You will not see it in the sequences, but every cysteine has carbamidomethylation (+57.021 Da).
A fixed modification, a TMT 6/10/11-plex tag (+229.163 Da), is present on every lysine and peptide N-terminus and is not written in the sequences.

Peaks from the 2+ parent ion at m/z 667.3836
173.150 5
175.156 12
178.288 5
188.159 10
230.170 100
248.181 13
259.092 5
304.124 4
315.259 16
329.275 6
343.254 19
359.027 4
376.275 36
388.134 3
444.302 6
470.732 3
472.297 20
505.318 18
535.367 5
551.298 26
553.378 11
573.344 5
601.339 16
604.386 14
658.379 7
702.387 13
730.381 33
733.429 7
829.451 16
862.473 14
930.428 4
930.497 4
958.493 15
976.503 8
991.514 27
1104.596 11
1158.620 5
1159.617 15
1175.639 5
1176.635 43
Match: IEEEVEK, confident, 98%
Modifications: only the fixed ones; Mass error: -1.2 ppm; Intensity explained: 67%; Cleavages seen: 6 of 6; Measured neutral mass: 1332.753 Da; Residues the ladder does not order: none
Peak annotations:
173.150 5 none
175.156 12 none
178.288 5 none
188.159 10 none
230.170 100 tag ion
248.181 13 none
259.092 5 int. EE
304.124 4 none
315.259 16 a1
329.275 6 none
343.254 19 b1
359.027 4 none
376.275 36 y1
388.134 3 int. EEE
444.302 6 a2
470.732 3 none
472.297 20 b2
505.318 18 y2
535.367 5 none
551.298 26 none
553.378 11 none
573.344 5 a3
601.339 16 b3
604.386 14 y3
658.379 7 precursor-H2O(2+)
702.387 13 a4
730.381 33 b4
733.429 7 y4
829.451 16 b5
862.473 14 y5
930.428 4 none
930.497 4 a6
958.493 15 b6
976.503 8 none
991.514 27 y6
1104.596 11 none
1158.620 5 none
1159.617 15 none
1175.639 5 none
1176.635 43 none

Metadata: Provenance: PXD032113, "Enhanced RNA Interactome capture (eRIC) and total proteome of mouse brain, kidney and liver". The specimen is from Mus musculus. Proteins were digested with trypsin. The peptides were measured on Orbitrap Fusion Lumos.